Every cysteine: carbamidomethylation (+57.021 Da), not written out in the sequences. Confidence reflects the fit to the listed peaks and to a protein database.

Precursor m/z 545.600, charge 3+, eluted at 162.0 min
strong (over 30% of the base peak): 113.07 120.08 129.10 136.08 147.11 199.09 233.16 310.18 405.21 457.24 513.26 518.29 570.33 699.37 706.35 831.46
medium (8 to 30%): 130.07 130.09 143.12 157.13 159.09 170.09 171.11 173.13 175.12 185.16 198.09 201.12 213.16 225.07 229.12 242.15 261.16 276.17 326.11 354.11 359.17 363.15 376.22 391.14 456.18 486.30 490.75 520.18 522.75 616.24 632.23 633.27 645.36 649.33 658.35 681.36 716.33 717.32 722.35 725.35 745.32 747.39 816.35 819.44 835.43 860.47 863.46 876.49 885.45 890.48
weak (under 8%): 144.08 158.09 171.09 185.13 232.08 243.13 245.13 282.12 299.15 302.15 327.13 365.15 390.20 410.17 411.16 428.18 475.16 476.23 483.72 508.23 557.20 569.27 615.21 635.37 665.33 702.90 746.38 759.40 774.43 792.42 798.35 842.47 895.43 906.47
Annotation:
- 175.12: y1
- 276.17: y2
- 405.21: y3
- 518.29: y4
- 649.33: y5
- 706.35: y6
- 819.44: y7
- 890.48: y8
- 725.35: y13(2+)
- 632.23: b6
- 745.32: b7
- 816.35: b8
- 557.20: b5-H2O
- 615.21: b6-NH3
- 798.35: b8-H2O
- 158.09: a2
- 242.15: internal GIA
- 302.15: internal MGI
Rank 1: ANET[Formyl]MGIALGMIETR
P(correct): 70%
Alternatives: [Formyl]-ANETMGIALGMIETR, 15%
Precursor neutral mass: 1633.778 Da

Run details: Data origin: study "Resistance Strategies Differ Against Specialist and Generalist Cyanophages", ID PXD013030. Recorded for this sample: organism: Synechococcus; treatment: uninfected. Digest: trypsin. Fragment spectra were generated by HCD and measured on Q Exactive.